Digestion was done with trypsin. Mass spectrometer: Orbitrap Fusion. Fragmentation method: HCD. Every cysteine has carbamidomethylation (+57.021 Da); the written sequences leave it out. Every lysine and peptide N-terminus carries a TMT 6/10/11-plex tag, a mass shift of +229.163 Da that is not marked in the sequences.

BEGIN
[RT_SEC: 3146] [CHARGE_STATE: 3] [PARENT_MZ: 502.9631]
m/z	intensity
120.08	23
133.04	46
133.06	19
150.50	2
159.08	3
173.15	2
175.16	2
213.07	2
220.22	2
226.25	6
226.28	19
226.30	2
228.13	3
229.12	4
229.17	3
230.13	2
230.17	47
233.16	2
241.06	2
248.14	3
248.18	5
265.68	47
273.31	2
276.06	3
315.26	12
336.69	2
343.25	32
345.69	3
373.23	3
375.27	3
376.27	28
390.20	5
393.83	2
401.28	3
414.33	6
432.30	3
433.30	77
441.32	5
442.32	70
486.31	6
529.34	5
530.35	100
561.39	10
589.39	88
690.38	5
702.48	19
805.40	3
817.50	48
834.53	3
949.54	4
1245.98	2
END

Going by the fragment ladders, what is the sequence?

The precursor appears at m/z 502.9631 with charge 3+; its neutral mass is 1505.867 Da.

y ladder as read from the C-terminus, with water plus a proton (19.018) as the base:
y1 376.27: +357.25 = K(+229.16)
y2 433.30: +57.03 = G
y3 530.35: +97.05 = P
y4 690.38: +160.03 = C(+57.02)
Last y -> MH+ (whole peptide): 816.49 = residues not identified by this step

b series, read from the N-terminus, beginning at a proton (1.007):
b1 343.25: +342.24 = L/I with the terminal +229.16
b2 442.32: +99.07 = V
b3 589.39: +147.07 = F
b4 702.48: +113.09 = L/I
b5 817.50: +115.02 = D

The matched peptide reads LVFIDCPGK and has a calculated mass of 1505.868 Da. Caveat: nothing in these steps tells L from I.

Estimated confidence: 99%
Fragment matches: y3 530.35 | b3 589.39 | y2 433.30 | b2 442.32 | b5 817.50 | cleaved tag 230.17 | y3 2+ 265.68 | immonium C(cam) 133.04 | b1 343.25 | y1 376.27 | immonium F 120.08 | b4 702.48 | a1 315.26 | a3 561.39 | a2 414.33 | y4 690.38 | internal ID 229.12 | internal DC 276.06 | y4 2+ 345.69